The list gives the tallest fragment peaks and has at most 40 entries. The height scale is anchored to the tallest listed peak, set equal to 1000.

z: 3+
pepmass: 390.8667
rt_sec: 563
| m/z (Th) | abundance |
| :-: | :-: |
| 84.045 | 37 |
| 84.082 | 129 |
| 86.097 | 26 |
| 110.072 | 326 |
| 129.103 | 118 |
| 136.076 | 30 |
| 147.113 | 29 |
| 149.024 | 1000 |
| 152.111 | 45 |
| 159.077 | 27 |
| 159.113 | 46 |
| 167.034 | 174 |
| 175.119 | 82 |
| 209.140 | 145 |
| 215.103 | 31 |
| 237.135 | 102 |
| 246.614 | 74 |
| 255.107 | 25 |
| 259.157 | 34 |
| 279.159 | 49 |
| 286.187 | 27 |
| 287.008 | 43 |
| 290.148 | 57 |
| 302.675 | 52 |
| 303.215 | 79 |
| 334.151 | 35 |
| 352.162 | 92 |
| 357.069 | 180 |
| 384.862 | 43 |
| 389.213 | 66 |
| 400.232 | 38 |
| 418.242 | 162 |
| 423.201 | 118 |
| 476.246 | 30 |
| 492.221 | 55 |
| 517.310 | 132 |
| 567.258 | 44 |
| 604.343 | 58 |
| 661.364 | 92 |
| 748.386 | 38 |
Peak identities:
84.082 → imm K-17
110.072 → imm H
129.103 → y1-18
147.113 → y1
152.111 → y2^2
159.077 → internal-AS
209.140 → a2
215.103 → internal-VD
237.135 → b2
246.614 → b5-18^2
259.157 → y4^2
286.187 → y2-17
302.675 → y5^2
303.215 → y2
334.151 → b3-18
352.162 → b3
384.862 → parent-18^3
400.232 → y3-18
418.242 → y3
423.201 → b4
492.221 → b5-18
517.310 → y4
567.258 → b6
604.343 → y5
661.364 → y6
ID: HVDASGSVDRK
Est. probability: 0.99
Elemental formula: C47H79N17O18
Intensity explained: 53%
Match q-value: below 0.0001
Observed mass: 1169.578 Da

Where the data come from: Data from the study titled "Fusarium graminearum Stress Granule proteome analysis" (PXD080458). organism=Fusarium graminearum. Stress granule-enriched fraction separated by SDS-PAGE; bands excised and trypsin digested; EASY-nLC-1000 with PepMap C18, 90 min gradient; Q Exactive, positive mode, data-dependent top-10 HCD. The sample: extract: stress granule-enriched fraction. The digest was prepared with trypsin. What were the spectra measured on? Q Exactive.